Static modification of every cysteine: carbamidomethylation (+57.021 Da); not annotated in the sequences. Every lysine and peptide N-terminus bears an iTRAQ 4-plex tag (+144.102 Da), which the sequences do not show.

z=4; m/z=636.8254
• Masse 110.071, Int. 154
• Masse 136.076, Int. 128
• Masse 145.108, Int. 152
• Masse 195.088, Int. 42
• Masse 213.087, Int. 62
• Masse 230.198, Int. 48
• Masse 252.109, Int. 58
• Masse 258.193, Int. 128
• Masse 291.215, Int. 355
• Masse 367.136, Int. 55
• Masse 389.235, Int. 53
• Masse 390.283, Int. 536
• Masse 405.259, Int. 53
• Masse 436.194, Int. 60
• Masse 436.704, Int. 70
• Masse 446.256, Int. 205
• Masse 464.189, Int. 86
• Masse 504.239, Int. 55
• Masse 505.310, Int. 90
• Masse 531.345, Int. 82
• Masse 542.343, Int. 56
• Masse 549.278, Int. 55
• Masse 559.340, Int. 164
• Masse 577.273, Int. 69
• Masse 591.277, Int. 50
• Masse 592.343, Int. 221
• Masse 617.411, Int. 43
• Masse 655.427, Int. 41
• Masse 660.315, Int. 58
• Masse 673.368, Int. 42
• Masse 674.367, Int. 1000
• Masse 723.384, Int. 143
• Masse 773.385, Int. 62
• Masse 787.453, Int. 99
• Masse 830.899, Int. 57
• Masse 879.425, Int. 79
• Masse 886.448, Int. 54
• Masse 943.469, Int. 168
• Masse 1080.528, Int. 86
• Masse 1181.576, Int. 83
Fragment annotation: 291.22 [y1] | 390.28 [y2] | 505.31 [y3] | 592.34 [y4] | 723.38 [y5] | 886.45 [y6] | 943.47 [y7] | 1080.53 [y8] | 1181.58 [y9] | 773.39 [y13 2+] | 830.90 [y14 2+] | 879.43 [y15 2+] | 258.19 [b1] | 389.24 [b2] | 446.26 [b3] | 559.34 [b4] | 674.37 [b5] | 787.45 [b6] | 230.20 [a1] | 531.35 [a4] | 195.09 [GH internal] | 213.09 [PD internal] | 252.11 [GGH internal] | 367.14 [DGGH internal] | 464.19 [PDGGH internal] | 577.27 [PDGGHL internal] | 110.07 [immonium H] | 136.08 [immonium Y] | 145.11 [whole tag]
Rank 1: IMGLDLPDGGHLTHGYMSDVK
ID confidence: very strong, 99%
Modifications: only the fixed ones; Chemical formula: C106[13C]6H178N28[15N]2O33S2; Precursor error: -1.2 ppm; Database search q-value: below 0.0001; Measured neutral mass: 2543.272 Da; Residues the ladder does not order: G9-L12

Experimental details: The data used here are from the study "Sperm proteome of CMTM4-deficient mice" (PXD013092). The sample was obtained from Mus musculus. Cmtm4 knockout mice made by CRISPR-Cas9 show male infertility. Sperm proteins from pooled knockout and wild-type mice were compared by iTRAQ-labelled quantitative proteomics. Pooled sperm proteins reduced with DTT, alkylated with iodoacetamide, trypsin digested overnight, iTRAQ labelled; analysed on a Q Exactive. The sample: material: sperm; itraq mix: Cmtm4 knockout and wild type. Digestion was done with trypsin. Measurements were performed with Q Exactive as the instrument.